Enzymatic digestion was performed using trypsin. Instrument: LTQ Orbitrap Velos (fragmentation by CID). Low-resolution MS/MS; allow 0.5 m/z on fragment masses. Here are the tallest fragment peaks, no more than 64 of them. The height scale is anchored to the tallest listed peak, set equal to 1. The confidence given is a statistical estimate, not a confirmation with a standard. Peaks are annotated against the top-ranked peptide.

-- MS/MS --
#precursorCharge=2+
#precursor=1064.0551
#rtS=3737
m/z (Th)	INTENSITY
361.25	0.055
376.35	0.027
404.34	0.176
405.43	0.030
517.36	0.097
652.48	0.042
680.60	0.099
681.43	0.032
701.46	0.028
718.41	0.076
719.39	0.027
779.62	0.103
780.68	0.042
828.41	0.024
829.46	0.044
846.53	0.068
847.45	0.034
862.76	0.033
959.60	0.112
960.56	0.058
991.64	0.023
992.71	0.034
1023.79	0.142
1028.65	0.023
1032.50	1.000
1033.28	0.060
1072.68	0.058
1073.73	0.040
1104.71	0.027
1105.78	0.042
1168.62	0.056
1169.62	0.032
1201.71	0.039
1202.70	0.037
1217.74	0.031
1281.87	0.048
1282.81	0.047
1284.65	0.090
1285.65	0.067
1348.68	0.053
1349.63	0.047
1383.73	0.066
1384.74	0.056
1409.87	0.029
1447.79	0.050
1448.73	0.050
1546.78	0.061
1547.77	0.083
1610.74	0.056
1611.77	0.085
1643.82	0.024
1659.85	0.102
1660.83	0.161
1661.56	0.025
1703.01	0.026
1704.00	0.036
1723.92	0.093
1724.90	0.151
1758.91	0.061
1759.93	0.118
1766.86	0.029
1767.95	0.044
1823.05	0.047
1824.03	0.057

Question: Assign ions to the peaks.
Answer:
361.25	y3
718.41	y6
846.53	y7
959.60	y8
1072.68	y9
1201.71	y10
1348.68	y11
1447.79	y12
1723.92	y14
862.76	y14(2+)
404.34	b1
517.36	b2
680.60	b3
779.62	b4
1168.62	b7
1281.87	b8
1409.87	b9
701.46	y6-NH3
828.41	y7-H2O
829.46	y7-NH3
376.35	a1
652.48	a3
405.43	b1 iso1
681.43	b3 iso1
719.39	y6 iso1
780.68	b4 iso1
847.45	y7 iso1
960.56	y8 iso1
1073.73	y9 iso1
1169.62	b7 iso1
1202.70	y10 iso1
1282.81	b8 iso1
1349.63	y11 iso1
1448.73	y12 iso1

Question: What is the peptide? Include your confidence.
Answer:
- [iTRAQ8plex]-VLYVM[Oxidation]ELLQNQDEGR (99%)

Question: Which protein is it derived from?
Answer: Enhancer of mRNA-decapping protein 4 (Edc4, Q3ZAV8, Rattus norvegicus), residues 430 to 444.

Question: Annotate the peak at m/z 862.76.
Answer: Identity of m/z 862.76: y14(2+) - the last 14 residues (LYVMELLQNQDEGR), charge 2+.

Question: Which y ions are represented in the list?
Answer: y3, y6, y7, y8, y9, y10, y11, y12 and y14.

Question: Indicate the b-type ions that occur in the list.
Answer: b1, b2, b3, b4, b7, b8 and b9.